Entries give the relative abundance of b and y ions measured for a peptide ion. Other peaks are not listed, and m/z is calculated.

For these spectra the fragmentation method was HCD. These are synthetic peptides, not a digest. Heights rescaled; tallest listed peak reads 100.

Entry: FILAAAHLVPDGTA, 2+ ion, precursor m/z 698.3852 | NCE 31
191.103	13	y2
248.124	3	y3
261.160	42	b2
363.151	2	y4
374.244	9	b3
445.281	4	b4
460.204	100	y5
516.318	4	b5
559.272	3	y6
587.355	9	b6
672.356	1	y7
724.414	31	b7
837.498	53	b8
880.452	1	y9
936.567	70	b9
951.489	3	y10
1022.527	7	y11
1135.611	12	y12
1148.646	3	b11
1205.668	7	b12

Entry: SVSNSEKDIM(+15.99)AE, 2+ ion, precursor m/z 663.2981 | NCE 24
148.060	54	y1
187.108	66	b2
219.098	100	y2
274.140	20	b3
366.133	42	y3
388.183	7	b4
475.215	8	b5
479.217	9	y4
554.253	55	b10^2
570.248	37	y10^2
589.772	43	b11^2
604.257	6	b6
619.782	5	y11^2
722.339	14	y6
847.379	12	b8
851.382	22	y7
938.414	29	y8
960.463	39	b9
1052.456	13	y9
1107.499	55	b10
1139.489	70	y10
1178.536	7	b11

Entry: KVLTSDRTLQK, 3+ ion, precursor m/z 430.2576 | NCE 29
147.113	27	y1
228.171	4	b2
275.171	6	y2
323.206	4	y5^2
341.255	2	b3
400.735	2	b7^2
424.235	6	y7^2
451.259	2	b8^2
474.759	25	y8^2
507.801	9	b9^2
531.301	100	y9^2
571.830	12	b10^2
580.835	76	y10^2
645.404	3	y5
760.431	4	y6
847.463	15	y7
948.511	26	y8
1061.595	4	y9

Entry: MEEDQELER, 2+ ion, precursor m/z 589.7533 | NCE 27
175.119	10	y1
261.090	60	b2
304.162	13	y2
390.133	9	b3
395.190	1	y6^2
417.246	14	y3
459.712	1	y7^2
505.160	4	b4
524.233	3	y8^2
546.288	18	y4
633.218	1	b5
674.347	21	y5
762.261	2	b6
789.374	37	y6
918.416	100	y7
1047.459	38	y8

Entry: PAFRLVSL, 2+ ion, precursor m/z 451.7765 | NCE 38
132.102	38	y1
169.097	13	b2
219.134	16	y2
236.637	19	b4^2
293.179	11	b5^2
342.713	5	b6^2
472.267	24	b4
585.351	27	b5
587.388	11	y5
684.419	8	b6
734.456	47	y6
771.451	7	b7
805.493	100	y7

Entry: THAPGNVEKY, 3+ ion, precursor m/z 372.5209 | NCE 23
182.081	10	y1
204.106	2	b4^2
232.616	11	b5^2
239.114	26	b2
269.647	26	y4^2
289.638	18	b6^2
310.176	33	y2
326.669	5	y5^2
339.172	5	b7^2
403.706	2	y7^2
407.204	1	b4
439.219	100	y3
464.225	75	b5
538.287	39	y4
578.268	89	b6
652.330	5	y5
677.337	2	b7
709.352	1	y6